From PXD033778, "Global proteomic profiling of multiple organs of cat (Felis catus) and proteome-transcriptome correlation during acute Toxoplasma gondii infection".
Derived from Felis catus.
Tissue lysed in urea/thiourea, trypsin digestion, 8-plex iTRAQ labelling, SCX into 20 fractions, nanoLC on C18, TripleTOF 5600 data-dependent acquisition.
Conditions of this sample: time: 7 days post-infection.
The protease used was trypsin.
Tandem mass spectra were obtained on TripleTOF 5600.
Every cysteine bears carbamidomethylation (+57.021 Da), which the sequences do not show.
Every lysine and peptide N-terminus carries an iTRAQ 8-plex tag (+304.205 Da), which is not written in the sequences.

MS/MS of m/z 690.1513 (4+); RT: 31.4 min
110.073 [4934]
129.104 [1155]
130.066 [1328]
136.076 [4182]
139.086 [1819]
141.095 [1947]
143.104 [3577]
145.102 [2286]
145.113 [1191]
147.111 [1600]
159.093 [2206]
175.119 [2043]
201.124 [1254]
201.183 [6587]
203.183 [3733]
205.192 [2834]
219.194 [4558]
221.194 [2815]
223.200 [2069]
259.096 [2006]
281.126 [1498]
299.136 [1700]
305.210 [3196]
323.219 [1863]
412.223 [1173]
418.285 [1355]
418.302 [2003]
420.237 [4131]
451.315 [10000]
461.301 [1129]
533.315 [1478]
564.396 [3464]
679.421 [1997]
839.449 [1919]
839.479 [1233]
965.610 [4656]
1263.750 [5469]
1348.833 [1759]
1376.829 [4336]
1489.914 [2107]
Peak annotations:
  451.315 y1 +K
  564.396 y2 +L
  679.421 y3 +D
  839.449 y4 +C
  420.237 b1 +D
  533.315 b2 +L
  965.610 b3 +K
  1263.750 b6 +PSN
  1376.829 b7 +L
  1489.914 b8 +L
  1348.833 a7
  305.210 tag ion
Interpretation: DLKPSNLLINTTCDLK
Match confidence: confident
Alternative assignments: n/a
Theoretical neutral mass: 2756.5874 Da; Error: -4.1 ppm; Intensity explained: 40%; Cleavages seen: 10 of 15; Protein: Mitogen-activated protein kinase (MAPK3, A0ABI7ZVT5)